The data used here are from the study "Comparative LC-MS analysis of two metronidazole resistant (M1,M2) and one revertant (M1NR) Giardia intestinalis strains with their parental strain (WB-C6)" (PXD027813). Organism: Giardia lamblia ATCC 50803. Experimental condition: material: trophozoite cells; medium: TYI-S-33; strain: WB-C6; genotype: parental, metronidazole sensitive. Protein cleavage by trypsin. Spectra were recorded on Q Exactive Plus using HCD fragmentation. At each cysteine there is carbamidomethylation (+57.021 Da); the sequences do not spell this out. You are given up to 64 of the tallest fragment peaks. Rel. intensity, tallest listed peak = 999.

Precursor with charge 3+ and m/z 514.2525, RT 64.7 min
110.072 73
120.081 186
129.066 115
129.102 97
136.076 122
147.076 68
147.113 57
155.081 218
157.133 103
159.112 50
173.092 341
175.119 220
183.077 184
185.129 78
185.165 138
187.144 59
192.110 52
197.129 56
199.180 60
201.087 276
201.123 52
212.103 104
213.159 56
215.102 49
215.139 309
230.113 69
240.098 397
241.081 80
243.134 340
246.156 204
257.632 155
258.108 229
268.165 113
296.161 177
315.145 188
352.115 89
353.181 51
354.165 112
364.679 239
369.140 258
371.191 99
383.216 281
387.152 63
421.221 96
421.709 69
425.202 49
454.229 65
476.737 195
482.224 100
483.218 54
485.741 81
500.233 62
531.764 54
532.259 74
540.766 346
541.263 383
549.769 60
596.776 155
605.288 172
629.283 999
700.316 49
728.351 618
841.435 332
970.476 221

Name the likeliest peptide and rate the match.
EALEQELVDMHAR [secure, 99%]

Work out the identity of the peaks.
imm(H) 110.072
int(AL-CO) 157.133
a2+ 173.092
y1+ 175.119
b2-H2O+ 183.077
int(AL) 185.129
int(LV-CO) 185.165
y3++ 192.110
b2+ 201.087
int(LV) 213.159
int(VD) 215.102
int(LE-CO) 215.139
int(EQ-CO) 230.113
int(EQ-H2O) 240.098
int(LE) 243.134
y2+ 246.156
y4++ 257.632
int(EQ) 258.108
b3-H2O+ 296.161
y5++ 315.145
int(LEQ-H2O) 353.181
y6++ 364.679
int(EQE-H2O) 369.140
int(LEQ) 371.191
y3+ 383.216
int(EQE) 387.152
y7++ 421.221
b4-H2O+ 425.202
y8-H2O++ 476.737
y8++ 485.741
int(LEQE) 500.233
y9-H2O++ 540.766
y9-NH3++ 541.263
y9++ 549.769
y10-H2O++ 605.288
y5+ 629.283
b6+ 700.316
y6+ 728.351
y7+ 841.435
y8+ 970.476

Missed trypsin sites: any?
None were missed.

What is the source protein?
Spindle pole protein (GL50803_007031, A8BCS1, Giardia intestinalis), residues 711 to 723.

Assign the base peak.
At m/z 629.283 the ion is y5+, which denotes the last 5 residues (DMHAR), charge 1+.

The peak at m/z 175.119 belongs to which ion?
That peak, m/z 175.119, is y1+: the last residue (R), charge 1+.